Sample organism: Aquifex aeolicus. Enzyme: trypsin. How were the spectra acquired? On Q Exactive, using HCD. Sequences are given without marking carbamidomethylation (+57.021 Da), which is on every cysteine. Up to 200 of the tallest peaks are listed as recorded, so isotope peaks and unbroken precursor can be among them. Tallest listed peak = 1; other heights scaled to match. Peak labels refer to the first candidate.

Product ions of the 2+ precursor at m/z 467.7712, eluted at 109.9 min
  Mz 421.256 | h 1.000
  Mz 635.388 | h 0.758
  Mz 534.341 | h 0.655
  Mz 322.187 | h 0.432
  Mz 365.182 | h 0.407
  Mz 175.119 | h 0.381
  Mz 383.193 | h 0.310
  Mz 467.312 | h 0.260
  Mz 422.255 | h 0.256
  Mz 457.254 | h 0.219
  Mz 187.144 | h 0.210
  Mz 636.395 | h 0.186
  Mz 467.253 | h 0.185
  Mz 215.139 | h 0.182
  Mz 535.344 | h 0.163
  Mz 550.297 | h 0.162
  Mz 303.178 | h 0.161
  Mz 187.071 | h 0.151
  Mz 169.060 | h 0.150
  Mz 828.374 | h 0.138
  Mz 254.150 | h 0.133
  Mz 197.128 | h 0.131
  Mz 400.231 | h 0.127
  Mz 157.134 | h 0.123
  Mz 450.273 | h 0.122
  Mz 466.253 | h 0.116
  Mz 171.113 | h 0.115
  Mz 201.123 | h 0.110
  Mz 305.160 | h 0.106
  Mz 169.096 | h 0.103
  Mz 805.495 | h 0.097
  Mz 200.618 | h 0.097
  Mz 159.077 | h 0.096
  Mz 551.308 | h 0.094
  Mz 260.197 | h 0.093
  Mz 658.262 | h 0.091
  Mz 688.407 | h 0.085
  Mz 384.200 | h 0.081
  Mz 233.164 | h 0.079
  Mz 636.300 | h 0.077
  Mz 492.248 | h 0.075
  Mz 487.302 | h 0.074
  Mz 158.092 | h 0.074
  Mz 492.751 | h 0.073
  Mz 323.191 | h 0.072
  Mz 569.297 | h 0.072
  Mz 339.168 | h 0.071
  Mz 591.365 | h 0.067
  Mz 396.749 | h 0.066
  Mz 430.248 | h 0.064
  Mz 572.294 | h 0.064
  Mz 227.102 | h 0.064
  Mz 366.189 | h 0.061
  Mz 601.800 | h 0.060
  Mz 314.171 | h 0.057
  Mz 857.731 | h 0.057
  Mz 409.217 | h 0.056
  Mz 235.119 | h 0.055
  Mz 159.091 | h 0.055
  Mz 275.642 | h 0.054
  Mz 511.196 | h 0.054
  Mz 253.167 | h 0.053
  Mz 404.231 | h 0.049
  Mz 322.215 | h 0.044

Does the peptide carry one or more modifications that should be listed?
No, none to report.

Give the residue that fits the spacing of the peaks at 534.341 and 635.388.
That is a gap of 101.047, so it matches threonine (T) (residue mass 101.048).

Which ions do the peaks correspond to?
y1-NH3+ (158.092), a2+ (159.077), b2-H2O+ (169.060), GL internal (171.113), y1+ (175.119), b2+ (187.071), LT-CO internal (187.144), LT-H2O internal (197.128), LT internal (215.139), y2-NH3+ (305.160), y2+ (322.187), y2+ isotope (323.191), b4-H2O+ (383.193), b4-H2O+ isotope (384.200), y3-NH3+ (404.231), y3+ (421.256), y3+ isotope (422.255), y4+ (534.341), y4+ isotope (535.344), y5+ (635.388), y5+ isotope (636.395), y7+ (805.495)

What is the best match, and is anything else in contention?
1. EGLTLVFR [99%]

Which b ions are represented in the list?
b2.